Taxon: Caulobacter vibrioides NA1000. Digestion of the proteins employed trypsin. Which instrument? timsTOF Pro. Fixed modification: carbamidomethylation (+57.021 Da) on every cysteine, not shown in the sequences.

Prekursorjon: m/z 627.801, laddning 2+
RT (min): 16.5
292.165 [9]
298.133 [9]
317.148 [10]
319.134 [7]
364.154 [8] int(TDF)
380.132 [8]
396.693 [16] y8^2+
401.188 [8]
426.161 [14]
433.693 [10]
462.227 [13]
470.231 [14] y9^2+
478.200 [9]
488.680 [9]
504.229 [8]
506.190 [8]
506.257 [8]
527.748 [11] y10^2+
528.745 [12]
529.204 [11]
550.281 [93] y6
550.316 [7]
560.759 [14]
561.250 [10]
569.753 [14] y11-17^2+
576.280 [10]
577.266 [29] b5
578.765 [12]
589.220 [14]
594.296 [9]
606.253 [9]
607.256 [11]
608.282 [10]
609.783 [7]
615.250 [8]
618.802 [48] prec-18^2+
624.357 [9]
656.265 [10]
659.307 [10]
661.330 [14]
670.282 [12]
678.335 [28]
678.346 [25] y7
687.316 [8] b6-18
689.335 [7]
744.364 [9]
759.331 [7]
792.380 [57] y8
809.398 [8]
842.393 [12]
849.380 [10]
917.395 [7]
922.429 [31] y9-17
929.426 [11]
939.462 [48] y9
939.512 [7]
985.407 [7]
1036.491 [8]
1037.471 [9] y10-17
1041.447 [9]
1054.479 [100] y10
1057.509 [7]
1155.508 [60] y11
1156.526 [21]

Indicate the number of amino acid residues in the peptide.
Its length is 12 residues.

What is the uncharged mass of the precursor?
1253.587 Da = 2 × (m/z − 1.00728).

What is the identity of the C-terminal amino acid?
The residue is lysine (K).

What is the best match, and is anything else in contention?
VTDFNQGTTSGK
Reliability: high, 99%

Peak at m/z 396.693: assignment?
The signal at m/z 396.693 is annotated y8^2+: the last 8 residues (NQGTTSGK), charge 2+.

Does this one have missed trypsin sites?
It has none.

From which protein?
TonB-dependent receptor (CCNA_01859, A0A0H3C8C8), residues 88 to 99.

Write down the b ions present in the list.
b5.